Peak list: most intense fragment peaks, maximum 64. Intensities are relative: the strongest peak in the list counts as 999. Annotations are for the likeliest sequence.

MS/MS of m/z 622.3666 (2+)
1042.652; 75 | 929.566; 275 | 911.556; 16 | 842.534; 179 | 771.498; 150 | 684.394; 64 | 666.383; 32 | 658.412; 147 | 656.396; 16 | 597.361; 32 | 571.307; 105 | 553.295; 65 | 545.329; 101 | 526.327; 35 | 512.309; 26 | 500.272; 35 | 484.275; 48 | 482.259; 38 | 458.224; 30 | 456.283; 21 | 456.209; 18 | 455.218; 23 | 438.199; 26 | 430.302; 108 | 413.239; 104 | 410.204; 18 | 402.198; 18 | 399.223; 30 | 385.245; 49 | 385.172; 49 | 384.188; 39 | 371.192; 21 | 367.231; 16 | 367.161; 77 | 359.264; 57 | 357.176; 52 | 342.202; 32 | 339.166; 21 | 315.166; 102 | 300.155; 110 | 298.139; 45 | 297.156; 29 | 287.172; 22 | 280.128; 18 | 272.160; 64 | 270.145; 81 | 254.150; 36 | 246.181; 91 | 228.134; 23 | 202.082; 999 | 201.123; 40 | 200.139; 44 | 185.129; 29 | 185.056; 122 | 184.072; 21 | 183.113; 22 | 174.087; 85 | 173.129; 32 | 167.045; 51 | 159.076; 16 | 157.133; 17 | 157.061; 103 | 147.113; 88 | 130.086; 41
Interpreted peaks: {"y1": 147.11, "y2": 246.18, "y3": 359.26, "y4": 430.30, "y5": 545.33, "y6": 658.41, "y7": 771.50, "y8": 842.53, "y9": 929.57, "y10": 1042.65, "b2": 202.08, "b3": 315.17, "b4": 402.20, "y1-17": 130.09, "y9-18": 911.56, "y9-18^2": 456.28, "b2-18": 184.07, "b2-17": 185.06, "b3-18": 297.16, "b3-17": 298.14, "b4-18": 384.19, "b4-17": 385.17, "b5-17": 456.21, "a2": 174.09, "a3": 287.17, "int(AL-28)": 157.13, "int(SA)": 159.08, "int(LS-28)": 173.13, "int(LS-18)": 183.11, "int(AL)": 185.13, "int(NL-28)": 200.14, "int(LS)": 201.12, "int(NL)": 228.13, "int(LSA-18)": 254.15, "int(LSA)": 272.16, "int(LDA)": 300.16, "int(LLD)": 342.20, "int(LSAL)": 385.25, "int(DALV)": 399.22, "int(ALLD)": 413.24}
Best match: SNLSALLDALVK
Certainty: 99%
Not ruled out: n/a
Chemical formula: C55H98N14O18
Theoretical neutral mass: 1242.7184 Da
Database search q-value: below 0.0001
Source protein: Large ribosomal subunit protein uL1 (rplA, Q1LI17)
Species: Cupriavidus metallidurans

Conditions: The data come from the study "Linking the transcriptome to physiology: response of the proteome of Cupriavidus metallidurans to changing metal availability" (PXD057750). The analysed material came from Cupriavidus metallidurans CH34. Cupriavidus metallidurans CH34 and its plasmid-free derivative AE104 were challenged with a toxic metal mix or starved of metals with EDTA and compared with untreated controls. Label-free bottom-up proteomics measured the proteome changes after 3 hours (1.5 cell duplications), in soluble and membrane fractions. Conditions of this sample: medium: Tris-buffered mineral salt medium with sodium gluconate. The sample was digested using trypsin. Data were collected with HCD fragmentation on Orbitrap Exploris 480.